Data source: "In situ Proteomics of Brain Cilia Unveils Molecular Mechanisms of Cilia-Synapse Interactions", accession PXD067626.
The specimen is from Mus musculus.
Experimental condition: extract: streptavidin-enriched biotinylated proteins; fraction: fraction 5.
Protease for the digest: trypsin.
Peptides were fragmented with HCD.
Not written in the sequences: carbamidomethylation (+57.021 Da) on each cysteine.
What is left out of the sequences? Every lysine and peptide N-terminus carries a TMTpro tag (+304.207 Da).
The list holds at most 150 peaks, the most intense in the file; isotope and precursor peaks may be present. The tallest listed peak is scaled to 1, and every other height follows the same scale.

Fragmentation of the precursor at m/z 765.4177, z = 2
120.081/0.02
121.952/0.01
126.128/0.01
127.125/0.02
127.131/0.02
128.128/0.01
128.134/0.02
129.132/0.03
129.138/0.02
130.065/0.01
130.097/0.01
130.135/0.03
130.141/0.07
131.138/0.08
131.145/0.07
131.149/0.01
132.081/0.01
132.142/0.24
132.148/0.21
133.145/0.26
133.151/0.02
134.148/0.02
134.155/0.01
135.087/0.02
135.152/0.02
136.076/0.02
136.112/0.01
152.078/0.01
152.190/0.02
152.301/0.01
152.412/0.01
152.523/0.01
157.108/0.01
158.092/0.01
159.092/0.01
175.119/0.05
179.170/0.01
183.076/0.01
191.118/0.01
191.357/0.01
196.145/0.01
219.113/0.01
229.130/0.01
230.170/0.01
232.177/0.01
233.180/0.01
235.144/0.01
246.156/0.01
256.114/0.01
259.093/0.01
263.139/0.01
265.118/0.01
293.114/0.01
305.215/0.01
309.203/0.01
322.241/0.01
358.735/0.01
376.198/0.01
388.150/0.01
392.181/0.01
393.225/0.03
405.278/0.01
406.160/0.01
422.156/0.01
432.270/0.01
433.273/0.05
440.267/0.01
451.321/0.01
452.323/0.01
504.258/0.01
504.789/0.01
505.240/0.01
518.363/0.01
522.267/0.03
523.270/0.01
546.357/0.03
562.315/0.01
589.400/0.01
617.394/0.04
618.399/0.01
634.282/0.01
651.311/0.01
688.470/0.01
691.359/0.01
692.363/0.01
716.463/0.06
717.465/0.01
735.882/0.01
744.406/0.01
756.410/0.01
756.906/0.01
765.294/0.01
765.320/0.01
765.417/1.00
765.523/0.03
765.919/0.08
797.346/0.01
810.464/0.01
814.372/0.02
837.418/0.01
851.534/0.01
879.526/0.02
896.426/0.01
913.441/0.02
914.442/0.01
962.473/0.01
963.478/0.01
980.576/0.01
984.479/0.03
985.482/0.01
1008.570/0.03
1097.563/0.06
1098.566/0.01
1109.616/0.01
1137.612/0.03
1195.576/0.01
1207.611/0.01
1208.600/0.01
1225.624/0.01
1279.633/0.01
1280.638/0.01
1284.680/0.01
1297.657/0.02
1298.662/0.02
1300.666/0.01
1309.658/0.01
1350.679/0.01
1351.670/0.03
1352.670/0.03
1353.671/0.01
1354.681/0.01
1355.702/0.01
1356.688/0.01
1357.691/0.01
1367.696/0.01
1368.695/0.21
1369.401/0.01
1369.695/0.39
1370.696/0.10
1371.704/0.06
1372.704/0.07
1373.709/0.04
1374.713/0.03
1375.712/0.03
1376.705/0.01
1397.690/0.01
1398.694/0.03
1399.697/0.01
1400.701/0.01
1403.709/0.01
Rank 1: QLAVYEEFAR
Estimated probability: 99%
Mass error: -0.1 ppm | From protein: CCR4-NOT transcription complex subunit 1 (Cnot1, Q6ZQ08) | Organism: Mus musculus | Stretches of unproven order: none
Peak labels:
- 175.12: y_1
- 246.16: y_2
- 393.23: y_3
- 522.27: y_4
- 651.31: y_5
- 814.37: y_6
- 913.44: y_7
- 984.48: y_8
- 1097.56: y_9
- 433.27: b_1
- 546.36: b_2
- 617.39: b_3
- 716.46: b_4
- 879.53: b_5
- 1008.57: b_6
- 1137.61: b_7
- 1284.68: b_8
- 157.11: y_1-H2O
- 158.09: y_1-NH3
- 229.13: y_2-NH3
- 376.20: y_3-NH3
- 504.26: y_4-H2O
- 505.24: y_4-NH3
- 634.28: y_5-NH3
- 797.35: y_6-NH3
- 405.28: a_1
- 518.36: a_2
- 589.40: a_3
- 688.47: a_4
- 851.53: a_5
- 980.58: a_6
- 1109.62: a_7
- 756.41: precursor-H2O²⁺
- 756.91: precursor-NH3²⁺
- 765.42: precursor²⁺
- 191.12: int FA-CO
- 219.11: int FA
- 235.14: int VY-CO
- 259.09: int EE
- 263.14: int VY
- 265.12: int YE-CO
- 293.11: int YE
- 388.15: int EEF-H2O
- 392.18: int VYE
- 406.16: int EEF
- 422.16: int YEE
- 120.08: imm. F
- 136.08: imm. Y
- 305.22: cleaved tag
- 126.13: tag reporter
- 127.13: tag reporter
- 127.13: tag reporter
- 128.13: tag reporter
- 128.13: tag reporter
- 129.13: tag reporter
- 129.14: tag reporter
- 130.14: tag reporter
- 130.14: tag reporter
- 131.14: tag reporter
- 131.15: tag reporter
- 131.15: tag reporter
- 132.14: tag reporter
- 132.15: tag reporter
- 133.15: tag reporter
- 133.15: tag reporter
- 134.15: tag reporter
- 134.16: tag reporter
- 135.15: tag reporter
- 523.27: y_4 13C
- 618.40: b_3 13C
- 717.47: b_4 13C
- 765.92: precursor²⁺ 13C
- 914.44: y_7 13C
- 985.48: y_8 13C
- 1098.57: y_9 13C